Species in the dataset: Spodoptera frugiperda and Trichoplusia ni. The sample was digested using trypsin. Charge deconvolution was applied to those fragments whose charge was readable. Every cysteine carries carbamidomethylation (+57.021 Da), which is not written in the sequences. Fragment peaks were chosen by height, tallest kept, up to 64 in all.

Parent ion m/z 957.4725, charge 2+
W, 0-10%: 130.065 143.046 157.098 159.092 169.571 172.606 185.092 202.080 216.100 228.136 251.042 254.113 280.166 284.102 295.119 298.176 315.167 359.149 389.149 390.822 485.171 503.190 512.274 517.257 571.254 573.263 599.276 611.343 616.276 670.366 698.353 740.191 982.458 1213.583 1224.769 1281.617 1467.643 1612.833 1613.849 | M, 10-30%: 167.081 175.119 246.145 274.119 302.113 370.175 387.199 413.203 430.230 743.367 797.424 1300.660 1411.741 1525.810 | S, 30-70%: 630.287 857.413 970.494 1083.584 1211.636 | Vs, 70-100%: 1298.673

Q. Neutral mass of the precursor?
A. Using (m/z − 1.00728) × 2, the mass is 1912.930 Da.

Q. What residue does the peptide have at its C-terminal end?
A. Residue: arginine (R).

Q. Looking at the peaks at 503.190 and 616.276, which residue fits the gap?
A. With a residue mass of 113.084, leucine or isoleucine (L/I) matches the gap of 113.086.

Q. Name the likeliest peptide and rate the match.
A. DWSNLSQILNLGGEPDR
Confidence in the match: secure
Runners-up: none

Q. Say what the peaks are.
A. {"159.092": "W immonium", "175.119": "y1", "216.100": "int(SQ)", "228.136": "int(NL)", "274.119": "a2", "284.102": "b2-H2O", "302.113": "b2", "315.167": "int(SNL)", "370.175": "y3-NH3", "387.199": "y3", "389.149": "b3", "485.171": "b4-H2O", "503.190": "b4", "573.263": "y5", "616.276": "b5", "630.287": "y6", "743.367": "y7", "857.413": "y8", "970.494": "y9", "1083.584": "y10", "1211.636": "y11", "1298.673": "y12", "1411.741": "y13", "1525.810": "y14", "1612.833": "y15", "1613.849": "y15 isotope"}

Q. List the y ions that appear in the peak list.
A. y1, y3, y5, y6, y7, y8, y9, y10, y11, y12, y13, y14 and y15.

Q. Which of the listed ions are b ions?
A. b2, b3, b4 and b5.